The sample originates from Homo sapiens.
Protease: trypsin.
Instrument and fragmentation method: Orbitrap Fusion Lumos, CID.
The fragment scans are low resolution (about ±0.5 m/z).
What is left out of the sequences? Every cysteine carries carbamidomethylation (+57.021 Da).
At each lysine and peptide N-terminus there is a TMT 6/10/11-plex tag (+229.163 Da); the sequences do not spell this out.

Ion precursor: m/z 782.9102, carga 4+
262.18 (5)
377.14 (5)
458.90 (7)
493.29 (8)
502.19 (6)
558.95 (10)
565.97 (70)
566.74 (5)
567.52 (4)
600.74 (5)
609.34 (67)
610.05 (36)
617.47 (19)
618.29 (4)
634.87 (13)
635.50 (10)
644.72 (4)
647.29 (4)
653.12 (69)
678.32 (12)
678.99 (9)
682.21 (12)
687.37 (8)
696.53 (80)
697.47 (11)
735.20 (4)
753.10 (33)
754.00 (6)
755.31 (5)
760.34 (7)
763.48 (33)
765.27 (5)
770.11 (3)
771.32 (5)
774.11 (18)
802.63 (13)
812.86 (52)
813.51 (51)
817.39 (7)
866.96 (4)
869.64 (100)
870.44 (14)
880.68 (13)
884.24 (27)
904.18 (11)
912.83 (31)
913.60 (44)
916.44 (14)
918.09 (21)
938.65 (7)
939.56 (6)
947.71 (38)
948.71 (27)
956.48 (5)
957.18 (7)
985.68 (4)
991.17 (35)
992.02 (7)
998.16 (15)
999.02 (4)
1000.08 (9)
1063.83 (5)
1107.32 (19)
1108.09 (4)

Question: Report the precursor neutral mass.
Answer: Using (m/z − 1.00728) × 4, the mass is 3127.612 Da.

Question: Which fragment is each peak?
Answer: 262.18 (y2) | 377.14 (y3) | 565.97 (y8++) | 609.34 (y9++) | 653.12 (y10++) | 696.53 (y11++) | 753.10 (y12++) | 802.63 (y13++) | 884.24 (y14++) | 998.16 (y16++) | 1063.83 (y17++) | 1107.32 (y18++) | 647.29 (b5) | 760.34 (b6) | 817.39 (b7) | 916.44 (b8) | 617.47 (b11++) | 763.48 (b13++) | 812.86 (b14++) | 869.64 (b15++) | 912.83 (b16++) | 956.48 (b17++) | 1000.08 (b18++) | 904.18 (b16-H2O++) | 947.71 (b17-H2O++) | 991.17 (b18-H2O++)

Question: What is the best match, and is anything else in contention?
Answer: SESGGLGVSMVEYVLSSSPADKLDSR, 0.99

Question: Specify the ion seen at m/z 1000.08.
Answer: That's b18++ at m/z 1000.08, in other words the first 18 residues (SESGGLGVSMVEYVLSSS), charge 2+.

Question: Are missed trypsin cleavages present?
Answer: Missed cleavage count: 1; located after K22.

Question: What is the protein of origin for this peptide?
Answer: Pumilio homolog 2 (PUM2, Q8TB72), residues 85 to 110.